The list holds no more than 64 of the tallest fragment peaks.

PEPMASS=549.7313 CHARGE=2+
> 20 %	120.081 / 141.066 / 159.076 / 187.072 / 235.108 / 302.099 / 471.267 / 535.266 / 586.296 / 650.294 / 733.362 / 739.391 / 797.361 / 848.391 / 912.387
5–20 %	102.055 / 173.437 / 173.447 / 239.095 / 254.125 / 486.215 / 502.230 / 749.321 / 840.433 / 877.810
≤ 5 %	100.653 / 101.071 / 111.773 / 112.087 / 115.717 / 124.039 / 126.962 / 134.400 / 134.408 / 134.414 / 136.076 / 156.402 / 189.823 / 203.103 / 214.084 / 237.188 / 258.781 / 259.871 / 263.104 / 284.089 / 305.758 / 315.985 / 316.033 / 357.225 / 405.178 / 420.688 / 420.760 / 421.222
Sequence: GEDFDNRM[Oxidation]V
Estimated confidence: near certain
Also possible: none in contention
PTMs: oxidation on M8; Molecular formula: C44H67N13O18S; Order not fixed by the main ion series: G1-E2, R7-V9
Assigned peaks: {"Imm-E": 102.055, "Imm-R-NH3": 112.087, "Imm-F": 120.081, "a2": 159.076, "b2": 187.072, "b3-H2O": 284.089, "b3": 302.099, "y3-CH4SO": 357.225, "y3": 421.222, "y4-CH4SO": 471.267, "y4": 535.266, "y5-CH4SO": 586.296, "y5": 650.294, "y6-CH4SO": 733.362, "y6": 797.361, "y7-CH4SO": 848.391, "y7": 912.387}

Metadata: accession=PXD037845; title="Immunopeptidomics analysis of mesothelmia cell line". The sample derives from Homo sapiens. The peptides were not produced by a protease digestion step. What were the spectra measured on? Orbitrap Fusion.